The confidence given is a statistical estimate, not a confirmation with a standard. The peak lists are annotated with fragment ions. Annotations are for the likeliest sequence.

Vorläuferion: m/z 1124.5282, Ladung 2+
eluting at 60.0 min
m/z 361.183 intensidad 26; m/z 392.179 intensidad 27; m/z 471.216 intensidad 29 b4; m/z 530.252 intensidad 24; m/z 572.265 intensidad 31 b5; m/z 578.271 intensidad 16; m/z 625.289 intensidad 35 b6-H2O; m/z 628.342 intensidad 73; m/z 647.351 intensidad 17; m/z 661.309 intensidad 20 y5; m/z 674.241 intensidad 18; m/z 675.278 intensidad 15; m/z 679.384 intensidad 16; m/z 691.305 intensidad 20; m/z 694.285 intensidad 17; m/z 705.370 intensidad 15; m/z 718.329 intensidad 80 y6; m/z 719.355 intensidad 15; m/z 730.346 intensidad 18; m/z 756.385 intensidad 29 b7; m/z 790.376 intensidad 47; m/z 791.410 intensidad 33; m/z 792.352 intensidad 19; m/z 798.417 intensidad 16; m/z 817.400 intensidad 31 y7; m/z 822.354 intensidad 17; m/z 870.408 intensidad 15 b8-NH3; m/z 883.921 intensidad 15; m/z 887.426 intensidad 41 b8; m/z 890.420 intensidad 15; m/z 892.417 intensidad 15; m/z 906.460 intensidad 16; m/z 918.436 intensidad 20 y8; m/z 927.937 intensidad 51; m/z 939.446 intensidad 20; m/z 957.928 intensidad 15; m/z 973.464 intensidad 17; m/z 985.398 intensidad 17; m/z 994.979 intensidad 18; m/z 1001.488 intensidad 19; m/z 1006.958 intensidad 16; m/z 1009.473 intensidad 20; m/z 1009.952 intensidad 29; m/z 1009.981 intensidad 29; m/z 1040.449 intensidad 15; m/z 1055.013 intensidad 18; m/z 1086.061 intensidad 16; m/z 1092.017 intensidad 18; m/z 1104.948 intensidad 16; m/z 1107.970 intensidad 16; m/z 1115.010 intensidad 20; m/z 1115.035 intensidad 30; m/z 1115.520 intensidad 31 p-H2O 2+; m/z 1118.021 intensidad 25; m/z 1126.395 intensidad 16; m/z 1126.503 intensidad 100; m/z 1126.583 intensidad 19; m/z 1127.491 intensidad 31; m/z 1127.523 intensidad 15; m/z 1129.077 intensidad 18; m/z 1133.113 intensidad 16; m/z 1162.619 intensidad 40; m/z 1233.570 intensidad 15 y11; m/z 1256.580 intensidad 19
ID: NQDITALMQGEETVGEEDIR 0.85; else something unlisted 0.15
Modifications: none | Chemical formula: C91H150N26O38S | Theoretical neutral mass: 2247.0325 Da | Precursor error: +4.2 ppm | Bond coverage: 9 of 19 | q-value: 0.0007 | Neutral mass: 2247.042 Da | Specificity: one end was not made by the enzyme | Stretches of unproven order: N1-I4, A6-L7, G10-E12, E16-R20

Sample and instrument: Sample organism: Homo sapiens. Tissue ground under liquid nitrogen, lysed, TCA precipitated, trypsin digested; phosphopeptides enriched by IMAC; nanoElute reversed-phase gradient, timsTOF Pro in PASEF mode. Sample details: material: esophagogastric junction tissue. The sample was digested using trypsin.